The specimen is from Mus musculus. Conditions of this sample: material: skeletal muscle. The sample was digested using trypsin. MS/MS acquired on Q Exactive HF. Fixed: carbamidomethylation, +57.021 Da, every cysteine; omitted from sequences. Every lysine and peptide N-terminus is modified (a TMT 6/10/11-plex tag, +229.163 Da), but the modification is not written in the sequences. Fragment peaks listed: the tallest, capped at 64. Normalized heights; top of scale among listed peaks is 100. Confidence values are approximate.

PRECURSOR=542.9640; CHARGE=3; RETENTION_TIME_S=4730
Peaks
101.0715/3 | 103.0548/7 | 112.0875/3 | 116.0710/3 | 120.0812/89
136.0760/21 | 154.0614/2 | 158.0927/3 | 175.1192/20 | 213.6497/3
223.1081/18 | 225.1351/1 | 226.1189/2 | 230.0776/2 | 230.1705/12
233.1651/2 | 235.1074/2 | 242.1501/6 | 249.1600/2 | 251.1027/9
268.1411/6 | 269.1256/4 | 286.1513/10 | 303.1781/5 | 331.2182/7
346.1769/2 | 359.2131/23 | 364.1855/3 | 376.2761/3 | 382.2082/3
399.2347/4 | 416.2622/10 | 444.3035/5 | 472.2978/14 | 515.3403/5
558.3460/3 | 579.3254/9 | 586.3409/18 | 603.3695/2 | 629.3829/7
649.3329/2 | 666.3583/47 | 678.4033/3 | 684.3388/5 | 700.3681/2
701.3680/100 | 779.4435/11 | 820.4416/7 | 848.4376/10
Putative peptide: ELNDFISYLQR, secure, 99%
Calculated mass: 1625.8616 Da; Mass error: +5.3 ppm; Protein: Protein disulfide-isomerase A3 (Pdia3, P27773); Residues whose order the peaks leave open: none
Fragment ions:
- b4, 701.3680
- imm. F, 120.0812
- y5, 666.3583
- b1, 359.2131
- imm. Y, 136.0760
- y1, 175.1192
- b3, 586.3409
- internal SY-28, 223.1081
- b2, 472.2978
- tag ion, 230.1705
- y6, 779.4435
- y2-17, 286.1513
- b5, 848.4376
- y3, 416.2622
- internal SY, 251.1027
- y4, 579.3254
- a1, 331.2182
- a5, 820.4416
- internal LQ, 242.1501
- a2, 444.3035
- y2, 303.1781
- b4-17, 684.3388
- y3-17, 399.2347
- internal ISY, 364.1855
- y1-17, 158.0927
- imm. Q, 101.0715
- a3, 558.3460
- imm. R-17, 112.0875
- internal ISY-18, 346.1769
- y5-17, 649.3329
- internal ND, 230.0776